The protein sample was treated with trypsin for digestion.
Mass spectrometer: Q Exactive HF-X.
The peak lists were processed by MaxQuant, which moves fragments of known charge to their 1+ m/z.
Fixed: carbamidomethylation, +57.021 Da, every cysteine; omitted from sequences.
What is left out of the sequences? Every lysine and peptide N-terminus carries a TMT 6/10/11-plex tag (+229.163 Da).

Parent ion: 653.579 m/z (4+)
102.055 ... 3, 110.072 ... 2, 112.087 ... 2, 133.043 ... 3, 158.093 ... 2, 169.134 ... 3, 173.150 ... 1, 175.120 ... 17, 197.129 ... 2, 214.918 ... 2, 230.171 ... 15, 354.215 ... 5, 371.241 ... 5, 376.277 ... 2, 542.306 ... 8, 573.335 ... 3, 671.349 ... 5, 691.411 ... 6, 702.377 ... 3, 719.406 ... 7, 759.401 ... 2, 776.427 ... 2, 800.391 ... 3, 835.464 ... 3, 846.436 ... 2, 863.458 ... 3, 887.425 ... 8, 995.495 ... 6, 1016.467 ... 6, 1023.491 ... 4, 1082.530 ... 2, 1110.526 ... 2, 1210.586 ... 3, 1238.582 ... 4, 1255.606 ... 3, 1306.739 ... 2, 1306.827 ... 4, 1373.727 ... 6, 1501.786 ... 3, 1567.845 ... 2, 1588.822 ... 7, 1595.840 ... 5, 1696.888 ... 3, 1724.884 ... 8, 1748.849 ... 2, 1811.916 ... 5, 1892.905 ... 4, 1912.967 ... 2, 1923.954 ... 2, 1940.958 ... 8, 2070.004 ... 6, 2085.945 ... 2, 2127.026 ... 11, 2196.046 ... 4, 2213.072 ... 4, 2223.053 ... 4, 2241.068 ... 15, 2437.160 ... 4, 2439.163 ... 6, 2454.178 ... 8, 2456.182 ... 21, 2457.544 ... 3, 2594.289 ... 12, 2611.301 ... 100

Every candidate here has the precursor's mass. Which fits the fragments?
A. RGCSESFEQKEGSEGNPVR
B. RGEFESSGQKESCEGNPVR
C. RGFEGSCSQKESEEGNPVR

The answer is C, RGFEGSCSQKESEEGNPVR.

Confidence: 0.99
Ion assignments:
imm(E)	102.06
imm(R-NH3)	112.09
imm(C(cam))	133.04
y1-NH3	158.09
int PV-CO	169.13
y1	175.12
int PV	197.13
tag ion	230.17
y3-NH3	354.22
y3	371.24
y5	542.31
b3-NH3	573.34
y6	671.35
a4	691.41
b4-NH3	702.38
b4	719.41
b5-NH3	759.40
b5	776.43
y7	800.39
a6	835.46
b6-NH3	846.44
b6	863.46
y8	887.43
a7	995.50
y9	1016.47
b7	1023.49
a8	1082.53
b8	1110.53
b18-NH3++	1210.59
b9	1238.58
y10	1373.73
y11	1501.79
a10	1567.85
y12	1588.82
b10	1595.84
a11	1696.89
b11	1724.88
y13	1748.85
b12	1811.92
y15	1892.91
a13	1912.97
b13	1940.96
b14	2070.00
b15	2127.03
a16	2213.07
b16-H2O	2223.05
b16	2241.07
precursor	2611.30